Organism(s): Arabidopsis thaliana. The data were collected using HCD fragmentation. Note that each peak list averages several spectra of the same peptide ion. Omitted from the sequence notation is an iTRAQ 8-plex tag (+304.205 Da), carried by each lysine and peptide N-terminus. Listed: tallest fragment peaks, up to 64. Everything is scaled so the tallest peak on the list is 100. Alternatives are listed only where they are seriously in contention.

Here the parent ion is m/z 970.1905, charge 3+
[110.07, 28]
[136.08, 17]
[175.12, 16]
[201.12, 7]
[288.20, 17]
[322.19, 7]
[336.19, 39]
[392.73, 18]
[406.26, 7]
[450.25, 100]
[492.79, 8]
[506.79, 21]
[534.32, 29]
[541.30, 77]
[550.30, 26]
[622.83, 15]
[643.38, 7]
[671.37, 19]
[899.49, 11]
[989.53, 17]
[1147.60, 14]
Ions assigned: 175.12: y1 +R | 288.20: y2 +I | 989.53: y9 | 1147.60: y11 +GT | 406.26: b1 +T | 534.32: b2 +Q | 671.37: b3 +H | 336.19: b3 2+ | 392.73: b4 2+ +L | 899.49: b5 +D | 450.25: b5 2+ | 506.79: b6 2+ +L | 550.30: b7 2+ +S | 541.30: b7-H2O 2+ | 622.83: b8-H2O 2+ | 643.38: a3 | 201.12: int. LS | 110.07: imm H | 136.08: imm Y
Peptide candidates: {"TQHLDLSYLLSSVGTPSLSSTEIR": "90%"}
Modifications: only the fixed ones | Molecular formula: C120[13C]7H210N33[15N]O43 | Calculated mass: 2907.5496 Da | Intensity explained: 97% | Protein: Ferredoxin-dependent glutamate synthase 1, chloroplastic/mitochondrial (GLU1, Q9ZNZ7) | Location: 1313-1336 | Residues whose order the peaks leave open: Y8-V13, G14-T15, P16-E22